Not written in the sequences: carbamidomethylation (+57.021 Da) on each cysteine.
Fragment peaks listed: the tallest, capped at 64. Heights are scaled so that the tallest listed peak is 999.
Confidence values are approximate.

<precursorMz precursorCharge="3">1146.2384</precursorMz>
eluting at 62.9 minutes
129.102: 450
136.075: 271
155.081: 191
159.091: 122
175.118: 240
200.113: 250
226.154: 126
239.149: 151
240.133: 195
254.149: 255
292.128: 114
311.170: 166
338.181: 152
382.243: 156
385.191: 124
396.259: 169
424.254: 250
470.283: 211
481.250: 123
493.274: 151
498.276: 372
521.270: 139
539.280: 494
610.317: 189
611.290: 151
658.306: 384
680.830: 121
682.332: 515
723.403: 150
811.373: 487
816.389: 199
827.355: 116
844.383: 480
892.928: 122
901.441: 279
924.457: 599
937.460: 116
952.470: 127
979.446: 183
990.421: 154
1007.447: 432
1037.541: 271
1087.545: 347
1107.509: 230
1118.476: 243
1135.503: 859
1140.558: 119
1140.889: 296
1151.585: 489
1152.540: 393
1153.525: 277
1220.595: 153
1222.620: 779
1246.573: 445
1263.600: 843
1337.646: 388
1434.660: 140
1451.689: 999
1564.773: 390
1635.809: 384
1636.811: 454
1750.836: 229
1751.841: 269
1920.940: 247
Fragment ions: 175.118 = y1, 338.181 = y2, 611.290 = y4, 682.332 = y5, 811.373 = y6, 924.457 = y7, 1037.541 = y8, 1151.585 = y9, 1222.620 = y10, 1337.646 = y11, 1451.689 = y12, 1564.773 = y13, 1635.809 = y14, 1750.836 = y15, 1920.940 = y17, 1087.545 = y20^2, 200.113 = b1, 385.191 = b3, 498.276 = b4, 658.306 = b5, 844.383 = b6, 1007.447 = b7, 1135.503 = b8, 1263.600 = b9, 680.830 = b10^2, 901.441 = b15^2, 1434.660 = y12-17, 481.250 = b4-17, 827.355 = b6-17, 990.421 = b7-17, 1118.476 = b8-17, 1246.573 = b9-17, 892.928 = b15-17^2, 470.283 = a4, 816.389 = a6, 979.446 = a7, 1107.509 = a8, 1140.558 = precursor-17^3, 155.081 = internal PG, 226.154 = internal KP, 254.149 = internal PGV, 292.128 = internal YQ, 311.170 = internal PGVG, 382.243 = internal KPGV, 424.254 = internal PGVGL, 539.280 = internal PGVGLD, 136.075 = immonium Y, 159.091 = immonium W, 1140.889 = precursor-17^3 13C, 1636.811 = y14 13C, 1751.841 = y15 13C
Sequence: [Carbamyl]-RGQICWYQKPGVGLDAINDANLLEACIYR
Probability: 0.99
Modifications: carbamylation on the N-terminus; Elemental formula: C150H234N44O45S2; Error: +3.4 ppm; Backbone bonds with an ion: 24 of 28; Measured neutral mass: 3435.693 Da; Residues the ladder does not order: G2-Q3, G11-V12, G13-L14, C26-I27

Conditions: The specimen is from Homo sapiens. Cleaved with trypsin. Fragmentation | HCD.